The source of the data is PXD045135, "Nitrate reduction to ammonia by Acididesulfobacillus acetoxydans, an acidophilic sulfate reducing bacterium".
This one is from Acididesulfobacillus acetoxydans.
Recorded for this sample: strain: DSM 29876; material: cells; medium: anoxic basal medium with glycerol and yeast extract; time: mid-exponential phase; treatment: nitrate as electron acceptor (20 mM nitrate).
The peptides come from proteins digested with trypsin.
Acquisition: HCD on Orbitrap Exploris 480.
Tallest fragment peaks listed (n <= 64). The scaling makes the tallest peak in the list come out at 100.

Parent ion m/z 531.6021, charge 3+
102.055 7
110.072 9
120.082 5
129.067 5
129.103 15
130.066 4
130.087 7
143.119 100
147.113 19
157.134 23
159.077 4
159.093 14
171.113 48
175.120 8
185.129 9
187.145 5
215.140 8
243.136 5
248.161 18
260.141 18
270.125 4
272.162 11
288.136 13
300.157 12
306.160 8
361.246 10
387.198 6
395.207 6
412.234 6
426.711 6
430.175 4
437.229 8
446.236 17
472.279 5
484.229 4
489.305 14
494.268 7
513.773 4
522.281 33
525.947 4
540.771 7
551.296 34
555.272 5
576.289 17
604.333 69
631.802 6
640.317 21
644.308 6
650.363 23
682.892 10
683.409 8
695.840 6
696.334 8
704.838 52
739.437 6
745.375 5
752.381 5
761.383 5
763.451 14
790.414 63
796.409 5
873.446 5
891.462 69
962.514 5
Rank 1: ALEQALDRFNEMR, very strong
Mods: none; Mass error: +4.3 ppm; Share of listed intensity explained: 22%; Bonds covered: 9 of 12; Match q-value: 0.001; Protein: UPF0701 protein YloC (DEACI_0135, A0A8S0Y4B4); Position in protein: 136-148; Taxon: Acididesulfobacillus acetoxydans; Neutral mass: 1591.784 Da; Residues whose order the peaks leave open: R8-E11
Peak annotations:
102.055 → imm. E
120.082 → imm. F
157.134 → a2
175.120 → y1
185.129 → b2
300.157 → ALD internal
306.160 → y2
426.711 → y6 2+
484.229 → y7 2+
513.773 → b9-H2O 2+
540.771 → y8 2+
576.289 → y9 2+
631.802 → y10-NH3 2+
640.317 → y10 2+
695.840 → y11-H2O 2+
696.334 → y11-NH3 2+
704.838 → y11 2+
752.381 → y12-H2O 2+
761.383 → y12 2+
Apparently also in the isolation window: GLTWDQLTK [z=2] - y1 147.113, b2 171.113, y2 248.161, b3 272.162, y3 361.246, y4 489.305, y5 604.333, y6 790.414, y7 891.462